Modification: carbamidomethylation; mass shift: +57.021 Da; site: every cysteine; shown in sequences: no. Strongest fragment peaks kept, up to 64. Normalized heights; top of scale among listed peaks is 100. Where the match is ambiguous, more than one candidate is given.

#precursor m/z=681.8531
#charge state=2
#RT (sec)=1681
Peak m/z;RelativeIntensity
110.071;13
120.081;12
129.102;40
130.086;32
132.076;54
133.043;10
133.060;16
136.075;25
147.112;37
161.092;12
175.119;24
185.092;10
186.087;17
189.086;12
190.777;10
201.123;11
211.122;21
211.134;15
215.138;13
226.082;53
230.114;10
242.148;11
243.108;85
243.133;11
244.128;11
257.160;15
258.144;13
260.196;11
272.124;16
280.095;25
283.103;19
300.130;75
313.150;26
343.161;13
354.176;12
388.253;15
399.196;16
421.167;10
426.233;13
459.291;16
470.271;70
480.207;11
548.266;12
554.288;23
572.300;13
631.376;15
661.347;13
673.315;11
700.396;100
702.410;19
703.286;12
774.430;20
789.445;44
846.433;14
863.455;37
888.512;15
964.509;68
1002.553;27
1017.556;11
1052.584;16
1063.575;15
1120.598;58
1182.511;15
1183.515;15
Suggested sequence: NQGVTYPSGAIQK
Probability: 0.99
Lower-ranked matches: -
Modified residues: none; Formula: C59H95N17O20; Theoretical neutral mass: 1361.6939 Da; Mass error: -1.7 ppm; Cleavages seen: 8 of 12; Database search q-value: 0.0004; Stretches of unproven order: N1-Q2, P7-G9, I11-Q12
Fragment ions:
mz,ion
129.102,y1-H2O
130.086,y1-NH3
136.075,imm Y
147.112,y1
185.092,int. PS
186.087,int. QG
201.123,int. VT
226.082,b2-NH3
242.148,int. IQ
243.108,b2
257.160,y2-H2O
258.144,y2-NH3
283.103,b3-NH3
300.130,b3
313.150,int. PSGA
388.253,y3
399.196,b4
426.233,int. PSGAI
459.291,y4
554.288,int. PSGAIQ
700.396,y7
846.433,y8-NH3
863.455,y8
964.509,y9
1063.575,y10
1120.598,y11

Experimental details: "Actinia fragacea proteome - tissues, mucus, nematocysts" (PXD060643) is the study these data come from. Sample organism: Actinia fragacea. Conditions of this sample: material: nematocysts; extract: SDT buffer protein extract, trypsin digest. Enzyme: trypsin. Measurements were performed with Q Exactive HF as the instrument.